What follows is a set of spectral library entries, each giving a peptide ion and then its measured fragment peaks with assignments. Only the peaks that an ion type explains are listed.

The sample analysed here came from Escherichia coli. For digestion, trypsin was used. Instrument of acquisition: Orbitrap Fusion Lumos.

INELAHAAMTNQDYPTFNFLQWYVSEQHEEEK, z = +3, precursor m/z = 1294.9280
> {228.134, 13} b_2
> {244.092, 11} int(NE)
> {262.118, 21} int(FN)
> {357.177, 28} b_3
> {428.213, 11} int(NELA)
> {459.184, 12} int(TNQD)
> {460.219, 40} int(PTFN)
> {534.241, 19} y_4
> {607.288, 22} int(PTFNF)
> {650.362, 16} a_6
> {671.300, 53} y_5
> {678.357, 36} b_6
> {705.327, 15} b_13++
> {749.393, 52} b_7
> {781.346, 10} y_6-H2O
> {782.333, 14} y_6-NH3
> {799.359, 21} y_6
> {820.431, 56} b_8
> {928.400, 21} y_7
> {951.472, 41} b_9
> {1015.433, 100} y_8
> {1034.509, 17} b_10-H2O
> {1052.519, 14} b_10
> {1114.500, 65} y_9
> {1166.562, 15} b_11
> {1277.566, 75} y_10
> {1409.647, 60} b_13
> {1463.645, 64} y_11
> {1544.718, 18} a_14
> {1572.709, 72} b_14
> {1591.704, 21} y_12
> {1704.786, 22} y_13
How sure: near certain

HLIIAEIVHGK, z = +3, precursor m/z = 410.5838
> {129.102, 16} y_1-H2O
> {130.086, 11} y_1-NH3
> {147.113, 10} y_1
> {195.088, 23} int(HG)
> {204.134, 27} y_2
> {209.139, 9} int(VH-CO)
> {223.155, 39} a_2
> {237.134, 28} int(VH)
> {251.150, 100} b_2
> {341.193, 76} y_3
> {346.224, 55} b_3-H2O
> {350.218, 12} int(IVH)
> {364.234, 74} b_3
> {440.262, 40} y_4
> {477.319, 43} b_4
> {548.356, 23} b_5
> {553.346, 22} y_5
> {677.397, 22} b_6
> {682.389, 15} y_6
> {753.425, 13} y_7
How sure: near certain